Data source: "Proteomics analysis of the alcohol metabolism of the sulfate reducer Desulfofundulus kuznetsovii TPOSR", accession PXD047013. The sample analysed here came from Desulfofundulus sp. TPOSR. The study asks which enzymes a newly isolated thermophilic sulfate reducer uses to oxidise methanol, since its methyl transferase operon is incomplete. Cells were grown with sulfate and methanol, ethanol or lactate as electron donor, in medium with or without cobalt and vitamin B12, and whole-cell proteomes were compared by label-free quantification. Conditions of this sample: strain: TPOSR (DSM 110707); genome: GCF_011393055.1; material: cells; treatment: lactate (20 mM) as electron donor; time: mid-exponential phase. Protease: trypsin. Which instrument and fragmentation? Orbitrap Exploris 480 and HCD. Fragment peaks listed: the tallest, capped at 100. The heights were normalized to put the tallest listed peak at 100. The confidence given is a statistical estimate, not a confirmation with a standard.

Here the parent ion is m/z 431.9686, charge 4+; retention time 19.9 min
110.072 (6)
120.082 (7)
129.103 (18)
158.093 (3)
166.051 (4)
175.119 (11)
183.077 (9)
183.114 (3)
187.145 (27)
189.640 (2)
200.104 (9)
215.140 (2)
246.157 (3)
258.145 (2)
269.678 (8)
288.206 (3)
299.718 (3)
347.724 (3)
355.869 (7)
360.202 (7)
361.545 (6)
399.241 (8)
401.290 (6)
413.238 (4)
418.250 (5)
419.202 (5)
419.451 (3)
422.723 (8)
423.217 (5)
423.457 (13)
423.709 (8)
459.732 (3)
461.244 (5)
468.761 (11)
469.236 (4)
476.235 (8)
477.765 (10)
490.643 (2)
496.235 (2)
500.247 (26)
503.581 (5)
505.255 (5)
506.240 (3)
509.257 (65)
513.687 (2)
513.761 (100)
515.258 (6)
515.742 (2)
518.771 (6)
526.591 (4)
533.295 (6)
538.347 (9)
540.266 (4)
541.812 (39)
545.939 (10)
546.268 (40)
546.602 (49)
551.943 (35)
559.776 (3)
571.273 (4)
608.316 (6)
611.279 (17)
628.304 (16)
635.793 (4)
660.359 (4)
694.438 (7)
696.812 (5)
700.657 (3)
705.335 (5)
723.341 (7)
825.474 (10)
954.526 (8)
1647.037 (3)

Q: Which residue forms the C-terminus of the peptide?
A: R = arginine.

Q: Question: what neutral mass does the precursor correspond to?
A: The expression (m/z − 1.00728) × 4 evaluates to 1723.845 Da.

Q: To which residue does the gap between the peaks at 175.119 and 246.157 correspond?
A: Gap 71.038: alanine (A), residue mass 71.037.

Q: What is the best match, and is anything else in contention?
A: {"AQVREDFRDFTNAR": "99%"}

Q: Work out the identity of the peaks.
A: imm. F (120.082); y1-NH3 (158.093); y1 (175.119); b2-NH3 (183.077); b2 (200.104); y2 (246.157); y3 (360.202); int(DFR) (419.202); b7^2 (423.709); y4 (461.244); y11^3 (476.235); int(VRED) (500.247); y8-NH3^2 (505.255); y12^3 (509.257); y8^2 (513.761); y13^3 (551.943); y9^2 (571.273); y5 (608.316); y10^2 (635.793); y6-H2O (705.335); y6 (723.341)
Likely co-fragmented peptide: TLKEMGVHILR [z=3] - b2 (215.140); y2 (288.206); y3 (401.290); y4 (538.347); y6 (694.438); y7 (825.474); y8 (954.526)